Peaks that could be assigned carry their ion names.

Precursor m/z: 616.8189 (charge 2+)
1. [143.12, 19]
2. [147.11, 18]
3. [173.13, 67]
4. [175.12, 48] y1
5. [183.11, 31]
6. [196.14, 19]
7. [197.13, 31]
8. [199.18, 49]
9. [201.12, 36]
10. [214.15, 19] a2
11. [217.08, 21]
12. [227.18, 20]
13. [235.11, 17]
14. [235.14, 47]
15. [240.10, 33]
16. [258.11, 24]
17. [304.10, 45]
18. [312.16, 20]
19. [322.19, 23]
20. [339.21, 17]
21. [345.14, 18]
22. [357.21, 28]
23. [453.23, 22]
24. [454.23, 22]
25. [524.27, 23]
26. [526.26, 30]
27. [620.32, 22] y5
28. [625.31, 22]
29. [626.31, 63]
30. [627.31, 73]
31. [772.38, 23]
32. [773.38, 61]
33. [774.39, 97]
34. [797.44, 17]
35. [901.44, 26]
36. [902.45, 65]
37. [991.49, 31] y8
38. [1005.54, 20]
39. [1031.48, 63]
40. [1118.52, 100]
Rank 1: QLELENLMSR (very likely)
Molecular formula: C51H89N15O18S | Monoisotopic mass: 1231.6231 Da | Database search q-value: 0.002

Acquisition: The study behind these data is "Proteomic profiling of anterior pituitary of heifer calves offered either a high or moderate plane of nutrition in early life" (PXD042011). In terms of species, the sample is from Bos taurus. The sample: material: anterior pituitary; time: 21 weeks of age. The peptides result from digestion with trypsin. Precursors were fragmented using HCD; instrument: Q Exactive HF.